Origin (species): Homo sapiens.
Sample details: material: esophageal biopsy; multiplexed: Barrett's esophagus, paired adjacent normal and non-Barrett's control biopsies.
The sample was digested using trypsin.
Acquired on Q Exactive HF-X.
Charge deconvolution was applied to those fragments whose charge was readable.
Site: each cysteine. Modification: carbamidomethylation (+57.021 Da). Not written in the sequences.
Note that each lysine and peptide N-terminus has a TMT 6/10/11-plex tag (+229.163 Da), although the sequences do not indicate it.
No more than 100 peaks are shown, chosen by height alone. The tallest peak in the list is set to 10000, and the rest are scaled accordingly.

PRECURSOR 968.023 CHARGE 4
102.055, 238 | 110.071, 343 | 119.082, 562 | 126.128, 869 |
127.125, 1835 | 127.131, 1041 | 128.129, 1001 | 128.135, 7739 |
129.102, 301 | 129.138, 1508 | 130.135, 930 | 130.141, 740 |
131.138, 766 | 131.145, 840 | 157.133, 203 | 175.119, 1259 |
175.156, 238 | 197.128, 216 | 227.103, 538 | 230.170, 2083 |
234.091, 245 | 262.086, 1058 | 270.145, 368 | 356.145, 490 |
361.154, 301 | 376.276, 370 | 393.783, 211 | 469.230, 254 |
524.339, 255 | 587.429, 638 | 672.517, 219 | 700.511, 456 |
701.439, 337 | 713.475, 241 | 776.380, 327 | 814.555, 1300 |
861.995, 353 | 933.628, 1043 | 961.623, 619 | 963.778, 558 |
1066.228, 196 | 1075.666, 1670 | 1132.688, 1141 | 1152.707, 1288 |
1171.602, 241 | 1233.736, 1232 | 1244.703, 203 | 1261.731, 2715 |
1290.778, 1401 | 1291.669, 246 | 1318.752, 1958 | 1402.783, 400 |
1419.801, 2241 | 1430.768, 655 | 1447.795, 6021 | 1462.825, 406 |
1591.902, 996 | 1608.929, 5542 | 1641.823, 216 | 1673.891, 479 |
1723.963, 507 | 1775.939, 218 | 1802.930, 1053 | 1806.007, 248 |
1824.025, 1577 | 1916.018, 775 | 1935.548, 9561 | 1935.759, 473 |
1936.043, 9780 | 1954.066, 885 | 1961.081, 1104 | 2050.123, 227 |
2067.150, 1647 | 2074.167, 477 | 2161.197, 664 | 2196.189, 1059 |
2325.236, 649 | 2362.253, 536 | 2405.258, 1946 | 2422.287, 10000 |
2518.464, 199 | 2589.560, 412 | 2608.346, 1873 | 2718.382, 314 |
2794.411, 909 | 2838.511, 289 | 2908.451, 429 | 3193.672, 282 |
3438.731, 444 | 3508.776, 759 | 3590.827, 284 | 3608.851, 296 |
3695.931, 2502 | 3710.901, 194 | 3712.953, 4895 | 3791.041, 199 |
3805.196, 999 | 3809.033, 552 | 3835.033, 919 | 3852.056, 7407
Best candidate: KLNFNGEGEPEELMVDNWRPAQPLKNR (prob. 99%)
Modifications: only the fixed ones; Molecular formula: C163[13C]12H277N44[15N]3O49S; Monoisotopic mass: 3868.0663 Da; Explained intensity: 58%; Cleavages seen: 17 of 26; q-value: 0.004; Taxon: Homo sapiens; Precursor neutral mass: 3868.063 Da
What each peak is: 175.119 = y1, 1152.707 = y8, 1608.929 = y11, 1723.963 = y12, 1954.066 = y14, 2067.150 = y15, 2196.189 = y16, 2325.236 = y17, 2422.287 = y18, 2608.346 = y20, 2794.411 = y22, 2908.451 = y23, 1641.823 = y26 2+, 587.429 = b1, 700.511 = b2, 814.555 = b3, 961.623 = b4, 1075.666 = b5, 1132.688 = b6, 1261.731 = b7, 1318.752 = b8, 1447.795 = b9, 1673.891 = b11, 1802.930 = b12, 1916.018 = b13, 1591.902 = y11-NH3, 1806.007 = y13-NH3, 2050.123 = y15-NH3, 2405.258 = y18-NH3, 1244.703 = b7-NH3, 1430.768 = b9-NH3, 672.517 = a2, 933.628 = a4, 1233.736 = a7, 1419.801 = a9, 227.103 = internal EP, 356.145 = internal EPE, 469.230 = internal PEEL, 102.055 = immonium E, 230.170 = whole tag, 126.128 = tag reporter, 127.125 = tag reporter, 127.131 = tag reporter, 128.129 = tag reporter, 128.135 = tag reporter, 129.138 = tag reporter, 130.135 = tag reporter, 130.141 = tag reporter, 131.138 = tag reporter, 131.145 = tag reporter